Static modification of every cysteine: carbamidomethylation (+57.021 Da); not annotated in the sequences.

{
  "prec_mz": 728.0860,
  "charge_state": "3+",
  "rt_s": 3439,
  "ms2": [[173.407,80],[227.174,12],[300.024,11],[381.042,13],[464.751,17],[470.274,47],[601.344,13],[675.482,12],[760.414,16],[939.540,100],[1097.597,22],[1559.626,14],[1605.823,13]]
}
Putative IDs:
#1 LLPLTAMFVVSAPLGAALNQR (prob. 60%)
Measured neutral mass: 2181.236 Da
Marked peaks:
- 601.344: y5
- 939.540: y9
- 470.274: y9^2
- 227.174: b2

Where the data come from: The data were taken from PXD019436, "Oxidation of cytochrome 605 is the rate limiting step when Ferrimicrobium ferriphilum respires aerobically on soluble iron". The biological source of the sample is Ferrimicrobium acidiphilum DSM 19497. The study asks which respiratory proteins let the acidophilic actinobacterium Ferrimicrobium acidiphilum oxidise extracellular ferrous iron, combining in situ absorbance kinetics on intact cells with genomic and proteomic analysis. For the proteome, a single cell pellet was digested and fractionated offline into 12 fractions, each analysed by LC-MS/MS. Conditions of this sample: strain: DSM 19497; material: cells. Protein cleavage by trypsin. Peptides were fragmented with HCD and the spectra were recorded on Orbitrap Fusion.